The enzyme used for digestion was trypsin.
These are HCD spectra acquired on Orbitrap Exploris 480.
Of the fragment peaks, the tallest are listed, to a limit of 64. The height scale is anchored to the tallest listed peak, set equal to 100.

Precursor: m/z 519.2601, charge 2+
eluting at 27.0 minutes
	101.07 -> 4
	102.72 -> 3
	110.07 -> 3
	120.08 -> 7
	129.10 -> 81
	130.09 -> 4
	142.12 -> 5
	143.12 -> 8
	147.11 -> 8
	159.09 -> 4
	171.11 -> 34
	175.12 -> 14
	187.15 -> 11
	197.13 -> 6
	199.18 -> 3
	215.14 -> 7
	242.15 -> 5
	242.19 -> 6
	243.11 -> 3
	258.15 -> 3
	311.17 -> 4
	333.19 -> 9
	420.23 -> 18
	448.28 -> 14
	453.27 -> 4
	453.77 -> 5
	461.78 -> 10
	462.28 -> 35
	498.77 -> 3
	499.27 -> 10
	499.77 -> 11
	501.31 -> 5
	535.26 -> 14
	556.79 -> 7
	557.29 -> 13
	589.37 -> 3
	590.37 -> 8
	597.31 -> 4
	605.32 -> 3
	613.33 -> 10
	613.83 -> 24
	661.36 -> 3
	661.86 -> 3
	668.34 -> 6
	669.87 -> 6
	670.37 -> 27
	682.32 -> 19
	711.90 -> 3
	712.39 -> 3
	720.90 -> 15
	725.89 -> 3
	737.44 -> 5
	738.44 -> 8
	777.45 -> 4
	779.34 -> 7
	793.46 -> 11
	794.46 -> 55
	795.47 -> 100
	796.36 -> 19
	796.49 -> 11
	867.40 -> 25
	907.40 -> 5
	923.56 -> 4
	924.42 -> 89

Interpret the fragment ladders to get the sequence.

The precursor ion at m/z 519.2601 carries charge 2+, so its neutral mass is 1036.506 Da.

Take water plus a proton (19.018) as the start and read the y series from the C-terminus:
y1 147.11: +128.09 = K
y2 333.19: +186.08 = W
y3 420.23: +87.04 = S
y4 535.26: +115.03 = D
y5 682.32: +147.06 = F
y6 796.36: +114.04 = N
y7 867.40: +71.04 = A
y8 924.42: +57.02 = G
Beyond the last y ion, up to the whole peptide (MH+): 113.09 = L/I

From the N-terminus, the b series, with one proton (1.007) as its origin:
b2 171.11: +170.10 = perhaps A + V, or G + L/I (order unknown)
b3 242.15: +71.04 = A

The peptide that matches is LGANFDSWK, with a calculated mass of 1036.498 Da. Note that the steps do not separate L from I.

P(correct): 99%
Assigned peaks: 147.11 (y1), 333.19 (y2), 420.23 (y3), 535.26 (y4), 682.32 (y5), 796.36 (y6), 867.40 (y7), 924.42 (y8), 171.11 (b2), 242.15 (b3), 129.10 (y1-18), 130.09 (y1-17), 779.34 (y6-17), 907.40 (y8-17), 143.12 (a2), 243.11 (int(GAN)), 120.08 (Imm-F), 159.09 (Imm-W)